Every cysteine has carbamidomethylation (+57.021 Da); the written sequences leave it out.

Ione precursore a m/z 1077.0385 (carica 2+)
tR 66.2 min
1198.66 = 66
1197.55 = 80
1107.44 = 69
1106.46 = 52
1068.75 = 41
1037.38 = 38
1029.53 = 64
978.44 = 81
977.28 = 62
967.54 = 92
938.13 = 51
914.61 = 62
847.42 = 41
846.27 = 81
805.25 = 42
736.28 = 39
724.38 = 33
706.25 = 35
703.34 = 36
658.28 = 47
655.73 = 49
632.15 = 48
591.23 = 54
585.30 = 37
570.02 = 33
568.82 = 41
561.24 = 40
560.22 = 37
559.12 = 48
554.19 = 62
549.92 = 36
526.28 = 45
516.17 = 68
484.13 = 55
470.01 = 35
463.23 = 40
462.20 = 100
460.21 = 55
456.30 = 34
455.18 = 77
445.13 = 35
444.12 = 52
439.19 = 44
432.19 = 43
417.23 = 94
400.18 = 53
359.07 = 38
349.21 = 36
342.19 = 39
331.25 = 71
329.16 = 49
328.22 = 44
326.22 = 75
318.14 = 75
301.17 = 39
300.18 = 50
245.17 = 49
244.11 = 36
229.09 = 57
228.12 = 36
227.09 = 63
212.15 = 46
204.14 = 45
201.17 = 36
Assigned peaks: y3 (331.25), y4 (460.21), y5 (559.12), y6 (658.28), y9 (977.28), y10 (1106.46), y13^2 (724.38), b3 (349.21), b4 (462.20), b5 (591.23), b6 (706.25), b7 (805.25), y8 or y15^2 (846.27), b4 isotope (463.23)
Leading candidate: GYKLEDVLEEMGMVVEGVR
Match confidence: very strong
Elemental formula: C93H153N23O31S2
Calculated mass: 2152.0544 Da
Intensity explained: 23%
Bond coverage: 11 of 18
Protein: Glycerol-3-phosphate dehydrogenase [NAD(P)+] (gpsA, P46919)
Location: 267-285

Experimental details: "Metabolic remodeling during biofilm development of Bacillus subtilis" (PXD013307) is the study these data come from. The sample originates from Bacillus subtilis subsp. subtilis NCIB 3610 = ATCC 6051 = DSM 10. The sample: strain: NCIB 3610; material: pellicle biofilm cells; time: 32 h. Digestion enzyme: trypsin. Fragmentation | HCD. Fragment masses are of low resolution, good to about 0.5 m/z.